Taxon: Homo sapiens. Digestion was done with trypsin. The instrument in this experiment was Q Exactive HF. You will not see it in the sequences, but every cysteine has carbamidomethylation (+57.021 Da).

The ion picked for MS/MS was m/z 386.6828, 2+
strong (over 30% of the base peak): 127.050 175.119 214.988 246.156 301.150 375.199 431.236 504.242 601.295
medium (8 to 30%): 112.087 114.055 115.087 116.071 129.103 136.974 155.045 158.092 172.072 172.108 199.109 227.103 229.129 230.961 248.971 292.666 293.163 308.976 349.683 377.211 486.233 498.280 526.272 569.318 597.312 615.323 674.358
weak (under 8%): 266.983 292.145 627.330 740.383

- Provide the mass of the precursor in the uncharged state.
  A neutral mass of 771.351 Da follows from (m/z − 1.00728) × 2.

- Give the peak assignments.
  y(1) +R (175.119), y(2) +A (246.156), y(3) +E (375.199), y(4) +E (504.242), y(5) +P (601.295), y(5)++ (301.150), b(2) +GN (172.072), y(1)-NH3 (158.092), y(2)-NH3 (229.129), y(4)-H2O (486.233), y(5)-H2O++ (292.145), b(2)-NH3 (155.045), internal PE-CO (199.109), internal PE (227.103), immonium R-NH3 (112.087)

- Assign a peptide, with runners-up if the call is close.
  GNPEEAR
Reliability: 0.99

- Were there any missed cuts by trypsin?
  No missed sites.